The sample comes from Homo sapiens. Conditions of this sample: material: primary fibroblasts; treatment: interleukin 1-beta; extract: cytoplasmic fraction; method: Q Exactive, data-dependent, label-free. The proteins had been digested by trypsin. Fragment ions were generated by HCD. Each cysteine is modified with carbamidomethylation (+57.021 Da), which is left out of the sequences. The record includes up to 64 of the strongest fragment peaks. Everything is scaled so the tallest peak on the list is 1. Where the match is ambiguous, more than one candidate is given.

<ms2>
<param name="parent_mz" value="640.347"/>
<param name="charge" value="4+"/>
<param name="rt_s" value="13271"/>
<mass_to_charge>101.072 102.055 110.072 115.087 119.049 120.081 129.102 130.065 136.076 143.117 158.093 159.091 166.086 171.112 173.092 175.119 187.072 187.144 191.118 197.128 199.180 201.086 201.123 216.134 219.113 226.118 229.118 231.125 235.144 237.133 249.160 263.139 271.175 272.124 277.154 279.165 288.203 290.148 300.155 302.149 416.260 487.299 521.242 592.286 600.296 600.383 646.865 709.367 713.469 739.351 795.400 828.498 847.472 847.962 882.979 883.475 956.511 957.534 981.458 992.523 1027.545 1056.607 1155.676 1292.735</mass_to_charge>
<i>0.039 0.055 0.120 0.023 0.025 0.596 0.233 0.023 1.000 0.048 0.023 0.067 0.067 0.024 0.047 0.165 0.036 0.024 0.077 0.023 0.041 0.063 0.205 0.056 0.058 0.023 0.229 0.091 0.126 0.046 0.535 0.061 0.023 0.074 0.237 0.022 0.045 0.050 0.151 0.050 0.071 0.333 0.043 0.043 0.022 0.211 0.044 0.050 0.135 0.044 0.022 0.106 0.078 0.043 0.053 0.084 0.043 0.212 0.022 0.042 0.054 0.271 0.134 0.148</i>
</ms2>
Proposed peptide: LYVEAAFAGESKHVVEDLIAQIR
Confidence: very strong
Alternatives: -
Calculated monoisotopic mass: 2557.3540 Da
Protein match: Neprilysin (MME, P08473)
Position in protein: 426-448
Observed mass: 2557.359 Da
Fragment annotation:
  101.07 immonium Q
  102.06 immonium E
  110.07 immonium H
  120.08 immonium F
  136.08 immonium Y
  158.09 y_1-NH3
  173.09 int. EA-CO
  175.12 y_1
  187.07 int. GE
  191.12 int. AF-CO
  201.09 int. EA
  201.12 int. VE-CO
  216.13 int. SK
  219.11 int. AF
  229.12 int. VE
  235.14 int. YV-CO
  237.13 int. HV
  249.16 a_2
  263.14 int. YV
  271.18 y_2-NH3
  272.12 int. EAA
  277.15 b_2
  288.20 y_2
  290.15 int. AAF
  300.16 int. VEA
  416.26 y_3
  487.30 y_4
  600.38 y_5
  646.87 y_11++
  713.47 y_6
  828.50 y_7
  847.47 y_15++
  882.98 y_16++
  883.48 y_16++ M+1
  956.51 y_17++
  957.53 y_8
  1027.55 y_19++
  1056.61 y_9
  1155.68 y_10
  1292.74 y_11